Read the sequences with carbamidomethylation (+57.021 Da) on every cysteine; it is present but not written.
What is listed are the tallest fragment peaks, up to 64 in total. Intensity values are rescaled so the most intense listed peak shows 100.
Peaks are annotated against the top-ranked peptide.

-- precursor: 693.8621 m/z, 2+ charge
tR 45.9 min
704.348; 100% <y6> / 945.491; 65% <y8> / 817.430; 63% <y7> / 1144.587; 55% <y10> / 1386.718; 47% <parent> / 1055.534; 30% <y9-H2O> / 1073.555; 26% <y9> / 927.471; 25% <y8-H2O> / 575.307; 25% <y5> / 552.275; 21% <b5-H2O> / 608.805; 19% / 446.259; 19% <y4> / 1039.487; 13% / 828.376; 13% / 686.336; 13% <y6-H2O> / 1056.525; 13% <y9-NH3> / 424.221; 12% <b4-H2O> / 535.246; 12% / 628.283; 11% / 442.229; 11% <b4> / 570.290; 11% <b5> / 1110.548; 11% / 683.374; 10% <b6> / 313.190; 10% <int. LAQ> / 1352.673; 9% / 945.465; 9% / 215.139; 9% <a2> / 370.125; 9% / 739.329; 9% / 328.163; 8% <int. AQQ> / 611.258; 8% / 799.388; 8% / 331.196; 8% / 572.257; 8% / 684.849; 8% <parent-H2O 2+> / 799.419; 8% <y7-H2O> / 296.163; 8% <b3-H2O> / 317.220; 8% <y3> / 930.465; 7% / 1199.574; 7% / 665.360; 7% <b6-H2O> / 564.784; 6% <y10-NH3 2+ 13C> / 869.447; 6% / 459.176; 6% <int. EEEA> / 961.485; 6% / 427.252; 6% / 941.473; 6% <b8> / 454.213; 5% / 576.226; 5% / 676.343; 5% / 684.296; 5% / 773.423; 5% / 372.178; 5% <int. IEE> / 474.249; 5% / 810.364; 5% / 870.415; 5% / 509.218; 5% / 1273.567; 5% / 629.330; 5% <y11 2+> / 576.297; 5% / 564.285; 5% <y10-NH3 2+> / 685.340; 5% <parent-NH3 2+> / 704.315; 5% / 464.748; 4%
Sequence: ELAQQIEEEAVK [firm, 99%]
Mods: none
Chemical formula: C59H99N15O23
Bond coverage: 9 of 11
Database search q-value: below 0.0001
Observed mass: 1385.710 Da
Residues whose order the peaks leave open: A10-K12

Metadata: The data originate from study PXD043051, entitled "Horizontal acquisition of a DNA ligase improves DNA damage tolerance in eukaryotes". This sample is of Adineta vaga origin. Sample details: material: whole animal soluble protein extract. Enzyme: trypsin. Spectra were acquired on timsTOF Pro.